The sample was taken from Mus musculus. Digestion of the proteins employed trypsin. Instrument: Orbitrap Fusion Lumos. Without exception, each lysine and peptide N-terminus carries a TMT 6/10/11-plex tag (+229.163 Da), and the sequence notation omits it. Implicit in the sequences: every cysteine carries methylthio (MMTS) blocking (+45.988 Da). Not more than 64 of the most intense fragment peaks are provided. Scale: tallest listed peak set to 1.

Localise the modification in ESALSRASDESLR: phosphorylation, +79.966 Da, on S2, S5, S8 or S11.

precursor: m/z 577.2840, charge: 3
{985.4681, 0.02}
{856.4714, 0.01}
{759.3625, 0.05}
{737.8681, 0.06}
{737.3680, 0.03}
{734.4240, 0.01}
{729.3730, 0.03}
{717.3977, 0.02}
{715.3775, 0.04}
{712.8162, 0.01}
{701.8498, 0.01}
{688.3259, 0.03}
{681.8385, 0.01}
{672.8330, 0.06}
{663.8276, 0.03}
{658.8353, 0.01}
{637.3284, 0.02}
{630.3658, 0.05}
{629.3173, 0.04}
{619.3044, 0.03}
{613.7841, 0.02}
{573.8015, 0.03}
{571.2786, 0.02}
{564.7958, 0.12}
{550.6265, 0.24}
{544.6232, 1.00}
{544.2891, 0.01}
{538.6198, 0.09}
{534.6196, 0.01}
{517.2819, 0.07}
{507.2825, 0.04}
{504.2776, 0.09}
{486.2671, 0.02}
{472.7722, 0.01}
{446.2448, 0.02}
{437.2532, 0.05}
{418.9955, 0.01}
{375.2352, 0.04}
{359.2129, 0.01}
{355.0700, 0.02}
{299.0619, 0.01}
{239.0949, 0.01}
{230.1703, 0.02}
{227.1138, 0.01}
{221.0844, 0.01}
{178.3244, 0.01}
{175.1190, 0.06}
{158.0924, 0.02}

The peptide is ESALSRAS(+79.97)DESLR; the site is S8. With the modification on S8 there is a fit to b6++ at 437.2532, b7++ at 472.7722 and b5+ at 717.3977; with it on S5 there is not. Localization to S8 is in line with y3+ at 375.2352, y4+ at 504.2776 and y5+ at 619.3044; localization to S11 is not. S8 fits b6++ at 437.2532, b3+ at 517.2819 and b4+ at 630.3658; the alternative, S2, fails to.

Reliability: confident
Ion assignments:
175.1190 y1+
375.2352 y3+
504.2776 y4+
619.3044 y5+
359.2129 b1+
446.2448 b2+
517.2819 b3+
630.3658 b4+
717.3977 b5+
437.2532 b6++
472.7722 b7++
613.7841 b9++
158.0924 y1-NH3+
486.2671 y4-H2O+
688.3259 y6-H3PO4+
759.3625 y7-H3PO4+
637.3284 y12-H3PO4++
856.4714 b6-NH3+
507.2825 b8-H3PO4++
564.7958 b9-H3PO4++
629.3173 b10-H3PO4++
672.8330 b11-H3PO4++
712.8162 b11-H2O++
729.3730 b12-H3PO4++
544.6232 p-H3PO4+++
571.2786 p-H2O+++
230.1703 intact tag